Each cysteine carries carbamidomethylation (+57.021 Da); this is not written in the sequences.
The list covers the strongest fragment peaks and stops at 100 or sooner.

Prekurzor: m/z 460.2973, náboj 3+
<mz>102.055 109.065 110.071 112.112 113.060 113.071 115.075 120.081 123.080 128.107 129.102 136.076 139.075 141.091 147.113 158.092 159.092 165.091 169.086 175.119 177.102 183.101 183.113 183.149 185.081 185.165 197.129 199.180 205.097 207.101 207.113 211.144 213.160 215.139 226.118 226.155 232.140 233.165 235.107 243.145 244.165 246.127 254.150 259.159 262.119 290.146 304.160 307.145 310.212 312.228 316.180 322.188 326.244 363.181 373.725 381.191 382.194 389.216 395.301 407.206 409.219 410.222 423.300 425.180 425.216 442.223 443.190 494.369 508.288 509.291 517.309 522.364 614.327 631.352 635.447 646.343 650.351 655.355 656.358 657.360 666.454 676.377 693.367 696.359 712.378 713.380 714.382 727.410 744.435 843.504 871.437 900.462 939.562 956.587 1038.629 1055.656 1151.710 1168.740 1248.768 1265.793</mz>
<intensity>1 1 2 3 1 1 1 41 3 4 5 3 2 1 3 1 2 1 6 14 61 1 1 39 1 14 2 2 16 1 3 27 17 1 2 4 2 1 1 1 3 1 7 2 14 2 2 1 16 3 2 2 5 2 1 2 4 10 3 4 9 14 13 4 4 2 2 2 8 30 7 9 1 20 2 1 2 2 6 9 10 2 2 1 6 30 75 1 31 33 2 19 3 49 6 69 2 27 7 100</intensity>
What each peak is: 158.092 = y1-NH3 | 175.119 = y1 | 183.149 = a2 | 185.165 = internal IV-CO | 211.144 = b2 | 213.160 = internal IV | 243.145 = internal NK | 259.159 = y4 2+ | 290.146 = y2 | 310.212 = internal PIV | 312.228 = internal VLV | 316.180 = y5 2+ | 326.244 = internal IVL | 389.216 = y3 | 395.301 = a4 | 423.300 = b4 | 517.309 = y4 | 522.364 = internal PIVLV | 614.327 = y5-NH3 | 631.352 = y5 | 635.447 = b6 | 727.410 = y6-NH3 | 744.435 = y6 | 843.504 = y7 | 939.562 = y8-NH3 | 956.587 = y8 | 1038.629 = y9-NH3 | 1055.656 = y9 | 1151.710 = y10-NH3 | 1168.740 = y10 | 1248.768 = y11-NH3 | 1265.793 = y11
First choice: IPIVLVINKVDR [secure]
PTMs: none; Calculated monoisotopic mass: 1377.8708 Da; Precursor mass error: -0.5 ppm; Intensity explained: 53%; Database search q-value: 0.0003; Precursor neutral mass: 1377.870 Da

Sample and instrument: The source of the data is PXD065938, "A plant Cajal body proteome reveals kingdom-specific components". The sample originates from Nicotiana benthamiana. The sample: material: leaf nuclear fractions and isolated Cajal bodies; extract: fluorescence-activated sorted nuclei and particles, crosslink reversed; method: label-free, Orbitrap Exploris 480, top20 HCD; pooled peak list. Enzyme used for proteolysis: trypsin. Peaks come from MaxQuant's processed lists, in which most multiply charged fragments are given as 1+.